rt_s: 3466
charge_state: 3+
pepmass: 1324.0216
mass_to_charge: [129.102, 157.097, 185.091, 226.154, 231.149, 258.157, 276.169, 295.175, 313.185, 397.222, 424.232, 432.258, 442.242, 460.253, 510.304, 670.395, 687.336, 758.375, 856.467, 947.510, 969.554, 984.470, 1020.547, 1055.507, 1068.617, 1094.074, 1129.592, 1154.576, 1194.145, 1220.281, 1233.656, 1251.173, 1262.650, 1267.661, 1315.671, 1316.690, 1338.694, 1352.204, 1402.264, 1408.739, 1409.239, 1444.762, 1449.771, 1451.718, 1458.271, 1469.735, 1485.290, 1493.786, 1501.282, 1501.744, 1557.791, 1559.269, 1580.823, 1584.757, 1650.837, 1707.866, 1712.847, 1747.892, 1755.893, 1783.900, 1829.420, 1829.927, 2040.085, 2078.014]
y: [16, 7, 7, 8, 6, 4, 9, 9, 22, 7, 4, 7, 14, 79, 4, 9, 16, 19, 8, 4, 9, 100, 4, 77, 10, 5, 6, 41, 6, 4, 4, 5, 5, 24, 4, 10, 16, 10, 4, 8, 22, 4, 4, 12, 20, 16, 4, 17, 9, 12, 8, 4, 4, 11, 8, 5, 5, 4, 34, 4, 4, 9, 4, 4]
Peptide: SPKFPIWIVGSETHLTVFFAKDMALVAPEAPSEQAR (prob. 99%)
Matched intensity: 88%
Protein: Ubiquitin carboxyl-terminal hydrolase MINDY-3 (MINDY3, Q9H8M7)
Protein positions: 274-309
Taxon: Homo sapiens
Stretches of unproven order: S1-P2, P5-I6, G10-V17, P28-E29, P31-R36
Interpreted peaks:
y6: 687.336
y7: 758.375
y9: 984.470
y10: 1055.507
y11: 1154.576
y12: 1267.661
y13: 1338.694
y14: 1469.735
y15: 1584.757
y16: 1712.847
y17: 1783.900
y19: 2078.014
y27^2: 1451.718
y29^2: 1557.791
y30^2: 1650.837
y32^2: 1755.893
y33^2: 1829.420
y34^3: 1262.650
b2: 185.091
b3: 313.185
b3^2: 157.097
b4: 460.253
b6: 670.395
b7: 856.467
b8: 969.554
b9: 1068.617
b18: 2040.085
b18^2: 1020.547
b19^2: 1094.074
b20^2: 1129.592
b22^2: 1251.173
b23^2: 1316.690
b24^2: 1352.204
b25^2: 1408.739
b26^2: 1458.271
b27^2: 1493.786
b3-18: 295.175
b4-18: 442.242
b26-17^2: 1449.771
b27-17^2: 1485.290
a4: 432.258
int. PK: 226.154
int. KF: 276.169
int. PIW: 397.222
int. PIWI: 510.304
b25^2 13C: 1409.239
y33^2 13C: 1829.927

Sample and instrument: Biological source: Homo sapiens. Cleaved with trypsin. Fragmentation mode: HCD.